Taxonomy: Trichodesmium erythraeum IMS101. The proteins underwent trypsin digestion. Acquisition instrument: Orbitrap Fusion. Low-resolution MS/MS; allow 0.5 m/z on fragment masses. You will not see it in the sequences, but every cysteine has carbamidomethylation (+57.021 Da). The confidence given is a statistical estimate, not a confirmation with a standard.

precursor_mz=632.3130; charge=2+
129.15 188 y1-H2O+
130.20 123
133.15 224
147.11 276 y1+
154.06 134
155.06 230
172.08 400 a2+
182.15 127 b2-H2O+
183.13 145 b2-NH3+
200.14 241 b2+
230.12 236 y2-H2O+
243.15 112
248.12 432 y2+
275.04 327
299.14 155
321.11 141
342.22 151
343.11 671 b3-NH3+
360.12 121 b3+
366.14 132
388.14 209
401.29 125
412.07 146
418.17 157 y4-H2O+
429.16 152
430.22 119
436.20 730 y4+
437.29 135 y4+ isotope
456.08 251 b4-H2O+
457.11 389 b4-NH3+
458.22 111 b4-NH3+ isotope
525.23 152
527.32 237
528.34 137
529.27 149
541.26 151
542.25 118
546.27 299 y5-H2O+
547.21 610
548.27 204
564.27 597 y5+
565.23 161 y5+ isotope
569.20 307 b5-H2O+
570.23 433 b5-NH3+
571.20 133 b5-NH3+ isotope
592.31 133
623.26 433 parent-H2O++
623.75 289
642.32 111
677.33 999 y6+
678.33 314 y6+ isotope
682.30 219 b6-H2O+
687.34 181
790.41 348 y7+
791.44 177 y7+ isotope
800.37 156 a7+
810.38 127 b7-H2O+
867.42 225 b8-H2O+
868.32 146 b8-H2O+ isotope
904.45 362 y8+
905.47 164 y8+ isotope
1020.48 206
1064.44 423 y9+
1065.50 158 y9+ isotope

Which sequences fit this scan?
QACNIIQGMTK (0.99)

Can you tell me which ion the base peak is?
m/z 677.33 = y6+; the last 6 residues (IQGMTK), charge 1+.

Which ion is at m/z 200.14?
At m/z 200.14: b2+, corresponding to the first 2 residues (QA), charge 1+.

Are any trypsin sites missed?
The peptide contains none.

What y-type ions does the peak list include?
y1, y2, y4, y5, y6, y7, y8 and y9.